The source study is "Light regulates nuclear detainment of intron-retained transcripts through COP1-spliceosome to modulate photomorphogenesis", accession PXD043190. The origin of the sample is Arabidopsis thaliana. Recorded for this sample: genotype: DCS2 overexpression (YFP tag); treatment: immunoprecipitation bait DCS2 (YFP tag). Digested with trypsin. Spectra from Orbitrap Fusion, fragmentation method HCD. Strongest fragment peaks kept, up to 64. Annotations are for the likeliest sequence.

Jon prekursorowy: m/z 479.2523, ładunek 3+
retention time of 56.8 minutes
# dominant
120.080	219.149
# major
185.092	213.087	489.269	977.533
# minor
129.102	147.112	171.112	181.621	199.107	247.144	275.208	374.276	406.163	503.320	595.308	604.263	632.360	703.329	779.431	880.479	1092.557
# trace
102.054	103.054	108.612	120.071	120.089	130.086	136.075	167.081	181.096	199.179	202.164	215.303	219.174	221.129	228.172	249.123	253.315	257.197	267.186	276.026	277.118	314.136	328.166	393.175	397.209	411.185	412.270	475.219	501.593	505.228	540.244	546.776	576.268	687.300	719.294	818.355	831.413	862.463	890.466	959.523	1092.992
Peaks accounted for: {"102.054": "imm(E)", "120.080": "imm(F)", "129.102": "y(1)-H2O", "130.086": "y(1)-NH3", "147.112": "y(1)", "171.112": "int. PT-CO", "181.096": "int. PT-H2O", "185.092": "int. PD-CO", "199.107": "int. PT", "213.087": "int. PD", "219.149": "a(2)", "221.129": "int. TF-CO", "228.172": "int. VK", "247.144": "b(2)", "249.123": "int. TF", "257.197": "y(2)-H2O", "275.208": "y(2)", "277.118": "int. FE", "314.136": "int. DPT", "374.276": "y(3)", "397.209": "y(10)³⁺", "406.163": "int. FEE", "411.185": "int. PDPT", "475.219": "int. PTFE", "489.269": "y(8)²⁺", "503.320": "y(4)", "505.228": "int. FEEV", "595.308": "y(10)²⁺", "604.263": "int. PTFEE", "632.360": "y(5)", "687.300": "int. PDPTFE", "703.329": "int. PTFEEV", "779.431": "y(6)", "862.463": "y(7)-H2O", "880.479": "y(7)", "959.523": "y(8)-H2O", "977.533": "y(8)", "1092.557": "y(9)"}
Possible sequences:
1. FVPDPTFEEVKK, 99%
PTMs: none
Formula: C68H102N14O20
Calculated mass: 1434.7395 Da
Intensity explained: 89%
Cleavages seen: 10 of 11
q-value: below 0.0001
Stretches of unproven order: F1-V2